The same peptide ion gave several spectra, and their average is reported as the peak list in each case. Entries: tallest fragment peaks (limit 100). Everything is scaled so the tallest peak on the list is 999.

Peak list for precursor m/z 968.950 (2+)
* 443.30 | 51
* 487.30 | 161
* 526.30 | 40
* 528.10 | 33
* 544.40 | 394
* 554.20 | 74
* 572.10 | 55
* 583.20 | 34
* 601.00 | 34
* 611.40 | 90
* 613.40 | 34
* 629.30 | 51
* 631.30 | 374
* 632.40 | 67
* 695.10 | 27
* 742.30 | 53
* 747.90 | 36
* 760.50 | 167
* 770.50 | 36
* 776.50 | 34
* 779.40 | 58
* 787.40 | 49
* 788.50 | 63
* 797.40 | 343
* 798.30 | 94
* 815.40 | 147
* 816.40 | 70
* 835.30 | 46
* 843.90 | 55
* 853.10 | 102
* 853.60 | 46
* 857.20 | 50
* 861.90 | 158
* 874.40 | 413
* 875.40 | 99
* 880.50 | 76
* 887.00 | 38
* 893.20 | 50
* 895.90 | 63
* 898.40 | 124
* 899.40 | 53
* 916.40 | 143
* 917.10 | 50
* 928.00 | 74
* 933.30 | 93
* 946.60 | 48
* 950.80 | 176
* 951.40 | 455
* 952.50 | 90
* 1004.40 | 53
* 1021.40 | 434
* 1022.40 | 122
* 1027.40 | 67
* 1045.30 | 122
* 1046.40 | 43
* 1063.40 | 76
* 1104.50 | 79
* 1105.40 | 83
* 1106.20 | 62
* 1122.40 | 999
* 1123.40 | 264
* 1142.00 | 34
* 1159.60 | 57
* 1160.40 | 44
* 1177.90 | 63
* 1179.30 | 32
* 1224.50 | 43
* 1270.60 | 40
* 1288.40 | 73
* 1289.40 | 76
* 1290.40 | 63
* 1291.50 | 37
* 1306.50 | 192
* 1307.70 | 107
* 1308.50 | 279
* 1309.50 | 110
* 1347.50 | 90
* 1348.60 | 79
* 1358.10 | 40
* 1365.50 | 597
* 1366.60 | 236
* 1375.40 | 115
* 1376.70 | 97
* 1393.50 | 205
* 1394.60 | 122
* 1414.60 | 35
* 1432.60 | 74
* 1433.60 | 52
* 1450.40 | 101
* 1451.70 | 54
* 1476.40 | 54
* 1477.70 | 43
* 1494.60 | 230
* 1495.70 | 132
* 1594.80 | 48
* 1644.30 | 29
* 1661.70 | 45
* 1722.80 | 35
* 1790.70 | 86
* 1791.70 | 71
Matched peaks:
| m/z | ion |
|---|---|
| 1122.40 | y10+ |
| 1365.50 | y12+ |
| 1021.40 | y9+ |
| 874.40 | y8+ |
| 544.40 | y5+ |
| 631.30 | y6+ |
| 797.40 | y14++ or b7-H2O+ |
| 1308.50 | y11+ |
| 1123.40 | y10+ 13C |
| 1366.60 | y12+ 13C |
| 1494.60 | y13+ |
| 1393.50 | b12+ |
| 1306.50 | b11+ |
| 760.50 | y7+ |
| 487.30 | y4+ |
| 861.90 | y15++ |
| 815.40 | b7+ |
| 916.40 | b8+ |
| 1495.70 | y13+ 13C |
| 898.40 | b8-H2O+ |
| 1022.40 | y9+ 13C |
| 1394.60 | b12+ 13C |
| 1045.30 | b9-H2O+ |
| 1375.40 | b12-H2O+ |
| 1309.50 | y11+ 13C |
| 1307.70 | b11+ 13C |
| 853.10 | y15-H2O++ |
| 1450.40 | b13+ |
| 875.40 | y8+ 13C |
| 1376.70 | b12-NH3+ |
| 611.40 | b6-H2O+ |
| 1347.50 | y12-H2O+ |
| 1790.70 | b16+ |
| 1105.40 | y10-NH3+ |
| 1104.50 | y10-H2O+ |
| 1289.40 | b11-NH3+ |
| 1063.40 | b9+ |
| 1432.60 | b13-H2O+ |
| 554.20 | b5-H2O+ |
| 1288.40 | b11-H2O+ |
| 1791.70 | b16+ 13C |
| 816.40 | b7+ 13C |
| 632.40 | y6+ 13C |
| 1159.60 | b10-H2O+ |
| 742.30 | y7-H2O+ |
| 899.40 | b8-H2O+ 13C |
| 1004.40 | y9-NH3+ |
| 443.30 | b4+ |
| 629.30 | b6+ |
| 787.40 | a7+ |
| 1661.70 | b15+ |
| 1046.40 | b9-H2O+ 13C |
| 526.30 | y5-H2O+ |
| 747.90 | y13++ |
| 1722.80 | y15+ |
| 613.40 | y6-H2O+ |
Sequence: TIEVEGWTFNESGPNEK, 99%
Modifications: none | Molecular formula: C85H125N21O31 | Calculated monoisotopic mass: 1935.8850 Da | Intensity explained: 76% | Bond coverage: 13 of 16 | Species: Schizosaccharomyces pombe | Order taken from the database: T1-I2, E3-V4, P14-N15

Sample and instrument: This sample is of Schizosaccharomyces pombe origin. MS/MS fragmentation: CID. The fragment scans are low resolution (about ±0.5 m/z).